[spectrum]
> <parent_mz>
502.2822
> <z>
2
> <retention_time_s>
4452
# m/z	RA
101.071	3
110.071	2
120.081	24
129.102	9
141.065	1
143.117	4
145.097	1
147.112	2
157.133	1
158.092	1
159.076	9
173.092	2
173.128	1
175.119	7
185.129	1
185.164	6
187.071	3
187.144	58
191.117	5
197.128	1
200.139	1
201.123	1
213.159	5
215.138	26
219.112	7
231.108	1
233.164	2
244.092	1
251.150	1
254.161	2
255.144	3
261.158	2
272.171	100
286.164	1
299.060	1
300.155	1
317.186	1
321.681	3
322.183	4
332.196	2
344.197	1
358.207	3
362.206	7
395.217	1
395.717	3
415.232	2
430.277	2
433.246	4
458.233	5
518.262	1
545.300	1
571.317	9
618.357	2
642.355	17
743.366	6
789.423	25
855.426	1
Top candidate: TLFAIADPR 99%
Mass error: +0.0 ppm | Matched intensity: 83% | Bonds covered: 6 of 8 | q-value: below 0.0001
What each peak is: Imm-F at 120.08, int AI-CO at 157.13, y1-NH3+ at 158.09, int AD-CO at 159.08, y1+ at 175.12, int AI at 185.13, int AD at 187.07, a2+ at 187.14, int FA-CO at 191.12, b2-H2O+ at 197.13, b2+ at 215.14, int FA at 219.11, int LF-CO at 233.16, y2-H2O+ at 254.16, y2-NH3+ at 255.14, int LF at 261.16, y2+ at 272.17, y5++ at 286.16, int IAD at 300.16, y6++ at 321.68, int LFA at 332.20, b3-H2O+ at 344.20, b3+ at 362.21, y7++ at 395.22, b4-H2O+ at 415.23, b4+ at 433.25, y4+ at 458.23, y5+ at 571.32, y6+ at 642.36, y7+ at 789.42

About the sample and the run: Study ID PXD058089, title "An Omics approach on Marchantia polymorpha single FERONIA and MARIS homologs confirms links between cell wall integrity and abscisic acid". Species sampled: Marchantia polymorpha. The protease here was trypsin. Mass spectrometer Q Exactive Plus, fragmentation HCD.